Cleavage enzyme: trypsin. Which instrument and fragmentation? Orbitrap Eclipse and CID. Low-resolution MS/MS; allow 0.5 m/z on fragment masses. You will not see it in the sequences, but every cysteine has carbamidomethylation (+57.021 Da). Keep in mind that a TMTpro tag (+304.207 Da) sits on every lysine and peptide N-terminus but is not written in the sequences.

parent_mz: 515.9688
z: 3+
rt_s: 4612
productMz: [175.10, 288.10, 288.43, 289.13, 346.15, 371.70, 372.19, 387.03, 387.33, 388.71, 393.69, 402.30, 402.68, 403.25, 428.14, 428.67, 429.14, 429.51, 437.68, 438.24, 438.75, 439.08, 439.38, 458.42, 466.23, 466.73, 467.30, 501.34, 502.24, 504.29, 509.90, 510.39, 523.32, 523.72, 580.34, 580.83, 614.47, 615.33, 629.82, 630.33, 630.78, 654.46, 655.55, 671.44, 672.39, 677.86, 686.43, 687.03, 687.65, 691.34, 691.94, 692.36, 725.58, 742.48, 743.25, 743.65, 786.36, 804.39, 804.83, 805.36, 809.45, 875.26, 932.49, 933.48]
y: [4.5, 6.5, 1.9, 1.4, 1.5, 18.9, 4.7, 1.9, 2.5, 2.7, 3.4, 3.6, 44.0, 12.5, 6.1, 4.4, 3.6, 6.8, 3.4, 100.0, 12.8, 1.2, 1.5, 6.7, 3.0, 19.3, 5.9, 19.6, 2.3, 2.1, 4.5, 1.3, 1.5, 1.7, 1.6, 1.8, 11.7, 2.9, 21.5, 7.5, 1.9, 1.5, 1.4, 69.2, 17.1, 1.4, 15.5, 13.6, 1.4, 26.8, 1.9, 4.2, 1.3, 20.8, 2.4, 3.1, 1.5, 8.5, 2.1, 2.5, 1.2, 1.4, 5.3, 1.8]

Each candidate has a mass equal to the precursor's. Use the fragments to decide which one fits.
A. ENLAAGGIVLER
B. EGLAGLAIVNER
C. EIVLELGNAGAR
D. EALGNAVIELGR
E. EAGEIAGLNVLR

The answer is E, EAGEIAGLNVLR.

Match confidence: confident
Explained peaks:
| m/z | ion |
|---|---|
| 175.10 | y1 |
| 288.10 | y2 |
| 371.70 | y7++ |
| 387.33 | y3 |
| 402.68 | b5++ |
| 438.24 | b6++ |
| 466.73 | b7++ |
| 501.34 | y4 |
| 502.24 | y4 M+1 |
| 614.47 | y5 |
| 615.33 | y5 M+1 |
| 629.82 | b10++ |
| 671.44 | y6 |
| 672.39 | y6 M+1 |
| 686.43 | b11++ |
| 691.34 | b4 |
| 742.48 | y7 |
| 804.39 | b5 |
| 932.49 | b7 |
| 933.48 | b7 M+1 |